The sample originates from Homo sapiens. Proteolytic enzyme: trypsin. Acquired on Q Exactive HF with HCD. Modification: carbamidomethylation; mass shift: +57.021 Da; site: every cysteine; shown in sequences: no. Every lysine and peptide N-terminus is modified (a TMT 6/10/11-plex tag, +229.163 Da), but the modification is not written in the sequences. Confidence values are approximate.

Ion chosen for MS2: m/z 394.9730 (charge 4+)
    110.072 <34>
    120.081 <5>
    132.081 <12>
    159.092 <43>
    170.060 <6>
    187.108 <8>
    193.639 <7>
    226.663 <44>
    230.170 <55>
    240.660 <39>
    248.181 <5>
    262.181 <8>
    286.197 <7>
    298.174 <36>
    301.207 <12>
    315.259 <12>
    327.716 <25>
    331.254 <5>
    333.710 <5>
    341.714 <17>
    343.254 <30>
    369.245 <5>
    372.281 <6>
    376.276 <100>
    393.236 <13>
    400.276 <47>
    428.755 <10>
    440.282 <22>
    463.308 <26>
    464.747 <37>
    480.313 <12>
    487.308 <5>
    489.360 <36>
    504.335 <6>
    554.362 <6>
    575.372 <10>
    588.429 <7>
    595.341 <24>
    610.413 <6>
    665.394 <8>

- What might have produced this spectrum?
  RAPQMDWSK (very strong, 99%)

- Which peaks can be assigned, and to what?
  159.09 immonium W; 193.64 b1 2+; 230.17 cleaved tag; 341.71 b4 2+; 376.28 y1; 440.28 b2-NH3; 463.31 y2; 464.75 b6 2+; 554.36 b3; 665.39 b4-NH3

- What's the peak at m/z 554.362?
  At m/z 554.362 the ion is b3, which denotes the first 3 residues (RAP), charge 1+.